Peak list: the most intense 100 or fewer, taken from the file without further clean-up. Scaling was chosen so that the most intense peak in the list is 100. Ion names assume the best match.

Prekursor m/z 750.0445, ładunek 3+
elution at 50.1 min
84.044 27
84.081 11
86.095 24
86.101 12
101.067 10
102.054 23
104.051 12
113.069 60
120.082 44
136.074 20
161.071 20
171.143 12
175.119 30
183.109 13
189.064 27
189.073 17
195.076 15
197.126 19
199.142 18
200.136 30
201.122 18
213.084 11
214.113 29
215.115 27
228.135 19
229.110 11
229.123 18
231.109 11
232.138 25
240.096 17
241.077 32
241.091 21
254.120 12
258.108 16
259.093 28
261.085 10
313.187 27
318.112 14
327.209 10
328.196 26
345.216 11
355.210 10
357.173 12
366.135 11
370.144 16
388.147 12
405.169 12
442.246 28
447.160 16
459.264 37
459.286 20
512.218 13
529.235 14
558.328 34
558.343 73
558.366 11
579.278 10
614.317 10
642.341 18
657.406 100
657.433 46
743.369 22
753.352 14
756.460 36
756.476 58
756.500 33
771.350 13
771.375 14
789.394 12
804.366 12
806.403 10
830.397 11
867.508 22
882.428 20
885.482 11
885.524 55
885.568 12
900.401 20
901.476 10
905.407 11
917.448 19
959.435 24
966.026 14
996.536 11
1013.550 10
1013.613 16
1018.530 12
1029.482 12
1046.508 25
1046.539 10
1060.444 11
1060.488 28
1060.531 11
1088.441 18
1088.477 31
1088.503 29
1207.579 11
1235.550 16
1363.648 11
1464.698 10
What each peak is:
y1 +R 175.119
y2 +G 232.138
y3 +I 345.216
y4 +N 459.264
y5 +V 558.343
y6 +V 657.406
y7 +V 756.476
y8 +E 885.524
y9 +Q 1013.550
y15²⁺ 901.476
y16²⁺ +E 966.026
b1 +(+57.02)-M 189.073
b2 +E 318.112
b3 +E 447.160
b6 +INR 830.397
b7 +E 959.435
b8 +E 1088.477
b9 +F 1235.550
b10 +Q 1363.648
y3-NH3 328.196
y4-NH3 442.246
y8-H2O 867.508
y9-NH3 996.536
a1 161.071
a8 1060.488
internal-VVN 313.187
internal-VNI 327.209
internal-NREE 529.235
imm. E-H2O 84.044
imm. L/I 86.095
imm. E 102.054
imm. M 104.051
imm. F 120.082
Best match: (+57.02)-MEEINREEFQEVVVNIGR
Chance of being right: 75%
Could also be: ME(+57.02)EINREEFQEVVVNIGR [5%]; M(+57.02)EEINREEFQEVVVNIGR [5%]
Positional isomers that this scan does not fully resolve.
Species: Helicobacter pylori
Observed mass: 2247.112 Da

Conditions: Recorded for this sample: organism: Helicobacter pylori. The digesting enzyme was trypsin.